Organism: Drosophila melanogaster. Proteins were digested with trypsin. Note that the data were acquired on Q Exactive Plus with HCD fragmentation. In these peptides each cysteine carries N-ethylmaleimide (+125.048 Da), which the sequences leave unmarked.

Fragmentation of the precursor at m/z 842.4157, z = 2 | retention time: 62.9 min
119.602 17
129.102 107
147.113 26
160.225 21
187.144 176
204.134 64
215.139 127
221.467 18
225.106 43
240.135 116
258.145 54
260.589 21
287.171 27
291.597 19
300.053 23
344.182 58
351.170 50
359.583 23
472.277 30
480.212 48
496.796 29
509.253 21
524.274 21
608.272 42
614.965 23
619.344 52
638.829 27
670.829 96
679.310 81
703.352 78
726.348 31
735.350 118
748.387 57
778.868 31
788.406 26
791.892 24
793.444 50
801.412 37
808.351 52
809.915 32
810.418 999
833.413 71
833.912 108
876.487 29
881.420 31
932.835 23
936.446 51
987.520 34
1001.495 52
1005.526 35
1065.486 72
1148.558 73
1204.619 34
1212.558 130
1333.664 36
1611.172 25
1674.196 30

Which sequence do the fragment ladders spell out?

From precursor m/z 842.4157 and charge 2+, the neutral mass comes to 1682.817 Da.

y series, read from the C-terminus, starting from water plus a proton (19.018):
y1 147.113: +128.095 = K
y2 204.134: +57.021 = G
y3 351.170: +147.036 = M(+15.99)
y4 480.212: +129.042 = E
y5 608.272: +128.060 = Q
y6 679.310: +71.038 = A
y7 808.351: +129.041 = E
y8 936.446: +128.095 = K
y9 1065.486: +129.040 = E
y10 1212.558: +147.072 = F
Subtract the last y ion from the whole peptide (MH+): 471.27 = a stretch that the mass alone does not identify

From a start of one proton (1.007), the b ions read from the N-terminal end:
b2 215.139: +214.132 = a gap that may be L/I + T (this step gives no order)
b3 344.182: +129.043 = E
b4 472.277: +128.095 = K
b5 619.344: +147.067 = F
b6 748.387: +129.043 = E
b7 876.487: +128.100 = K
b8 1005.526: +129.039 = E
b10 1204.619: +199.093 = a gap that may be A + Q (this step gives no order)
b11 1333.664: +129.045 = E
Remainder from the last b ion to MH+ minus water: 332.15 = a stretch that the mass alone does not identify

Combined: <214.132>EKFEKEAQEM[+15.9949]GK. These steps give only the mass of each gap.

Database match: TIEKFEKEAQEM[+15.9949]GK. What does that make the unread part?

214.132: TI, 214.132 by calculation
The whole peptide comes to 1682.819 Da, against 1682.817 measured.

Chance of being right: 99%
Fragment annotation:
* 810.418 = prec-CH4SO 2+
* 187.144 = a2
* 1212.558 = y10
* 215.139 = b2
* 735.350 = y12 2+
* 240.135 = internal-EK-H2O
* 833.912 = prec-H2O 2+ isotope
* 129.102 = y1-H2O
* 670.829 = y11 2+
* 679.310 = y6
* 703.352 = y12-CH4SO 2+
* 1148.558 = y10-CH4SO
* 1065.486 = y9
* 833.413 = prec-H2O 2+
* 204.134 = y2
* 344.182 = b3
* 748.387 = b6
* 258.145 = internal-EK
* 808.351 = y7
* 619.344 = b5
* 1001.495 = y9-CH4SO
* 936.446 = y8
* 351.170 = y3
* 480.212 = y4
* 608.272 = y5
* 1333.664 = b11
* 1005.526 = b8
* 1204.619 = b10
* 987.520 = b8-H2O
* 726.348 = y12-H2O 2+
* 472.277 = b4
* 876.487 = b7
* 287.171 = y3-CH4SO
* 638.829 = y11-CH4SO 2+
* 147.113 = y1
* 791.892 = y13 2+